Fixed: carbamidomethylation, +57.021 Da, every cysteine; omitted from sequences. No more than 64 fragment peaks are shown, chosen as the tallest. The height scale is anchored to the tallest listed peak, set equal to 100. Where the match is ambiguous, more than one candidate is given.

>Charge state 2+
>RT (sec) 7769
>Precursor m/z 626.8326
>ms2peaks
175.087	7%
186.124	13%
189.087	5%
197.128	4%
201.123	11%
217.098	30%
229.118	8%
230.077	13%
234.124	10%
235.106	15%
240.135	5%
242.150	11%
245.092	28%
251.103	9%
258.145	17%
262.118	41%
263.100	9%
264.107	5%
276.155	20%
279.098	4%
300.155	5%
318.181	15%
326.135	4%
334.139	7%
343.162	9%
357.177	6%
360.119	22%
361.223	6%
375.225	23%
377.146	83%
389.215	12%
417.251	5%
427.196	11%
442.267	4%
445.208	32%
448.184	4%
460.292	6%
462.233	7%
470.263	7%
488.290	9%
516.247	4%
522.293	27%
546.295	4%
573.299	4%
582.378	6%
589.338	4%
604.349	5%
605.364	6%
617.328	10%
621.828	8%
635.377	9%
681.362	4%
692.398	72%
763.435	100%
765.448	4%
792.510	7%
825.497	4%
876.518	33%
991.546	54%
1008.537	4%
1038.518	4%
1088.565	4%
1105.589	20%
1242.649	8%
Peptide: FNDLAGLFVEK, 99%
Molecular formula: C59H89N13O17; Theoretical neutral mass: 1251.6499 Da; Precursor error: +0.6 ppm; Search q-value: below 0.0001; From protein: PpiC domain-containing protein (aq_592, O66854); Location: 411-421; Species: Aquifex aeolicus
Marked peaks:
763.435  y7
377.146  b3
692.398  y6
991.546  y9
262.118  b2
876.518  y8
245.092  b2-NH3
522.293  y4
375.225  y3
360.119  b3-NH3
276.155  y2
1105.589  y10
258.145  y2-H2O
318.181  int GLF
230.077  int ND
389.215  int AGLF
242.150  int LAG
201.123  int DL-CO
234.124  a2
343.162  int NDL
635.377  y5
229.118  int DL
357.177  int DLAG
417.251  int GLFV
300.155  int DLA
1088.565  y10-NH3

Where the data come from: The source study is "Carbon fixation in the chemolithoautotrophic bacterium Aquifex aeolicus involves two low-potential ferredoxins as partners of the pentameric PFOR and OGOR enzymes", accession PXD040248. The sample under study is from Aquifex aeolicus. Shotgun proteomic profiling of the chemolithoautotrophic hyperthermophile Aquifex aeolicus grown on hydrogen, thiosulfate and CO2, to check which carbon fixation enzymes (reverse TCA cycle, putative Wood-Ljungdahl-like pathway) are produced. These two runs are duplicate total-protein extracts prepared with the S-Trap method; there is no experimental contrast. Protein cleavage by trypsin. Fragment spectra were generated by HCD and measured on Q Exactive.